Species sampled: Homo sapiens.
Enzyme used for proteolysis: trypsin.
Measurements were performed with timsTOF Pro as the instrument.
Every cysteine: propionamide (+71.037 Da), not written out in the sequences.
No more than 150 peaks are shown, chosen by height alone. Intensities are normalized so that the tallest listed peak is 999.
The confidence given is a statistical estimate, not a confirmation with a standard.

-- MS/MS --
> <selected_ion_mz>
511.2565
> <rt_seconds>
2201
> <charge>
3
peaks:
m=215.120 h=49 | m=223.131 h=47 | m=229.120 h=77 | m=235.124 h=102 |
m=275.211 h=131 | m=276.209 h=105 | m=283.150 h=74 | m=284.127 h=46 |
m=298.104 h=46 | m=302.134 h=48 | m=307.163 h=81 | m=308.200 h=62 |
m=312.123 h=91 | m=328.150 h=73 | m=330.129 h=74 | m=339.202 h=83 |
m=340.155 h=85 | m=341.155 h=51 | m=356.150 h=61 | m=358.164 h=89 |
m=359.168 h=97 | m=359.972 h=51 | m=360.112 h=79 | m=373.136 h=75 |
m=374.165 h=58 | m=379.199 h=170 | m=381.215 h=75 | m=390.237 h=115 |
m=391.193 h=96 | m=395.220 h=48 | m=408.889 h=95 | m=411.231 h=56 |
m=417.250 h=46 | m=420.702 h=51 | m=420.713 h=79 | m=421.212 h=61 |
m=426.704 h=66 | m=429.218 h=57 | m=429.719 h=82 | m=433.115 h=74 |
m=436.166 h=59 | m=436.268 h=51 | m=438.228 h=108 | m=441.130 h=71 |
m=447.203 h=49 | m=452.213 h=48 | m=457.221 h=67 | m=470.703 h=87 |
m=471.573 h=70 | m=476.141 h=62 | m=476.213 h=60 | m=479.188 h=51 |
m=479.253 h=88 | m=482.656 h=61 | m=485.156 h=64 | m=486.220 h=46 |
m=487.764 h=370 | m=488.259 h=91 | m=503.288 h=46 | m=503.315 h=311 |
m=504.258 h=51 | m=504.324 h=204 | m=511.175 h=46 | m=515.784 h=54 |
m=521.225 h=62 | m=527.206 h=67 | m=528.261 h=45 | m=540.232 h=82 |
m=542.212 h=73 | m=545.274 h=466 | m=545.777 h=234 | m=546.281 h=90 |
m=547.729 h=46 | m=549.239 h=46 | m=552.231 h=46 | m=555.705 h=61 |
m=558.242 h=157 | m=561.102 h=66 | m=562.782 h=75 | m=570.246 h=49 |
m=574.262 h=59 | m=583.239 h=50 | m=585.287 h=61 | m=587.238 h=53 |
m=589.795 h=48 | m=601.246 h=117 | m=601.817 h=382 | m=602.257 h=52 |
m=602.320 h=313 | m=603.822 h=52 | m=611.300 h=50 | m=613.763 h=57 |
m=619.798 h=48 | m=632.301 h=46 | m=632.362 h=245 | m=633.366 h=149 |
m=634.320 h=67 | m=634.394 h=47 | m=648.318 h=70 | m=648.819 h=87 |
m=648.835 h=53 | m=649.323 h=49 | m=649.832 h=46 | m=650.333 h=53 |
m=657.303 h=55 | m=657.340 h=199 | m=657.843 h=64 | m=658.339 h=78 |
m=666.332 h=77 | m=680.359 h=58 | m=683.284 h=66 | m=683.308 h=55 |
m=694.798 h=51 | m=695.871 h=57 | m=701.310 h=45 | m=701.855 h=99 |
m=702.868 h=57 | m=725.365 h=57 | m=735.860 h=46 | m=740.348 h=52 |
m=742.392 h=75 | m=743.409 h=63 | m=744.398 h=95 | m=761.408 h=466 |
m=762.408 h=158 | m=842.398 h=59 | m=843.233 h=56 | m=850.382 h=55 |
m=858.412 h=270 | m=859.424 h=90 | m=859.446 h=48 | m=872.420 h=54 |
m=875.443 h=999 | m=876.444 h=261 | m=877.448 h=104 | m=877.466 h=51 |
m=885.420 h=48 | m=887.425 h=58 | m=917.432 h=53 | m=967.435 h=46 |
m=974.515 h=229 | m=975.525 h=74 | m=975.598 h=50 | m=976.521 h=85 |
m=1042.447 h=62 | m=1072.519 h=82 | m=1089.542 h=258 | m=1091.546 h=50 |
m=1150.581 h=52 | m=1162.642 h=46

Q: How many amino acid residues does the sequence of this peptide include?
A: Residue count: 13.

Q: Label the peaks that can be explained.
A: {"275.211": "y2 +KK", "390.237": "y3 +D", "503.315": "y4 +L", "632.362": "y5 +E", "761.408": "y6 +E", "875.443": "y7 +N", "438.228": "y7^2+", "974.515": "y8 +V", "487.764": "y8^2+", "1089.542": "y9 +D", "545.274": "y9^2+", "601.817": "y10^2+ +L", "666.332": "y11^2+ +E", "701.855": "y12^2+ +A", "330.129": "b3 +EAE", "558.242": "b5 +LD", "657.303": "b6 +V", "858.412": "y7-NH3", "429.218": "y7-H2O^2+", "429.719": "y7-NH3^2+", "479.253": "y8-NH3^2+", "1072.519": "y9-NH3", "657.340": "y11-H2O^2+", "312.123": "b3-H2O", "540.232": "b5-H2O", "302.134": "a3", "229.120": "int. LD", "358.164": "int. ELD", "373.136": "int. NEE", "486.220": "int. NEEL", "545.777": "y9^2+ iso1", "546.281": "y9^2+ iso2", "602.320": "y10^2+ iso1", "633.366": "y5 iso1", "657.843": "y11-H2O^2+ iso1", "658.339": "y11-H2O^2+ iso2", "762.408": "y6 iso1", "876.444": "y7 iso1", "877.448": "y7 iso2", "975.525": "y8 iso1", "976.521": "y8 iso2"}

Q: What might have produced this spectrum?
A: EAELDVNEELDKK
Assignment confidence: 0.99

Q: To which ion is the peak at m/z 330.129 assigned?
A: m/z 330.129 is labelled b3, which refers to the first 3 residues (EAE), charge 1+.